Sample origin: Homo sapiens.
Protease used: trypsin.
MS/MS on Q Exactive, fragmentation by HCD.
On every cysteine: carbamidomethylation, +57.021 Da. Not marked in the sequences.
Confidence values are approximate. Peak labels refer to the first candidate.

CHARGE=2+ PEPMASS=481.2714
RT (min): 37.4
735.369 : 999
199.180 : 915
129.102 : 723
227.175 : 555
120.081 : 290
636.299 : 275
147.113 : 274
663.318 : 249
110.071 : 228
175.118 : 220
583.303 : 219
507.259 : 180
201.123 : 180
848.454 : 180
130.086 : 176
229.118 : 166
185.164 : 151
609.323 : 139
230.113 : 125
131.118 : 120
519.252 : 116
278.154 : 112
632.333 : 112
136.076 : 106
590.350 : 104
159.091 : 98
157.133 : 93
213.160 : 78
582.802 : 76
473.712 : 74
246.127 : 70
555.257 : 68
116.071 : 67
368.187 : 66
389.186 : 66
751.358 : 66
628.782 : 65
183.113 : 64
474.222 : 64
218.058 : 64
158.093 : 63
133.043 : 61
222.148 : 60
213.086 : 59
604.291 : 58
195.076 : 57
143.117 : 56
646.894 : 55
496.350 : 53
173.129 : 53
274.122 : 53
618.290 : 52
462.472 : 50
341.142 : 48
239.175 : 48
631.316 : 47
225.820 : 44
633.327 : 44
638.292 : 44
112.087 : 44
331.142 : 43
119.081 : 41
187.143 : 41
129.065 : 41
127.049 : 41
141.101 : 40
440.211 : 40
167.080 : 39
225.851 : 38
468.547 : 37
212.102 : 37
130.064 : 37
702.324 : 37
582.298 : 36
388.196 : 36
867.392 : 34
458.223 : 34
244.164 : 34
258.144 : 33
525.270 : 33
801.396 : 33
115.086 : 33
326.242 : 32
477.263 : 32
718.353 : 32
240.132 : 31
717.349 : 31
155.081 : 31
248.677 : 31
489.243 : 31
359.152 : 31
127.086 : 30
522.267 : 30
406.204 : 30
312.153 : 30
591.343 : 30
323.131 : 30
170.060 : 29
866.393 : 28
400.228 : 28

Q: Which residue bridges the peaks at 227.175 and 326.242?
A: It works out to 99.067, which fits valine (V) (residue mass 99.068).

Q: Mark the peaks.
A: 147.11 is y1+ +K, 278.15 is y2+ +M, 507.26 is y4+ +TQ, 636.30 is y5+ +E, 735.37 is y6+ +V, 368.19 is y6++, 848.45 is y7+ +L, 227.18 is b2+ +LL, 326.24 is b3+ +V, 129.10 is y1-H2O+, 130.09 is y1-NH3+, 389.19 is y3-NH3+, 489.24 is y4-H2O+, 618.29 is y5-H2O+, 199.18 is a2+, 458.22 is internal-VETQ

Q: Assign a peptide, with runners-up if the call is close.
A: LLVETQMK (firm, 99%)

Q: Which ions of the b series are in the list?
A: b2 and b3.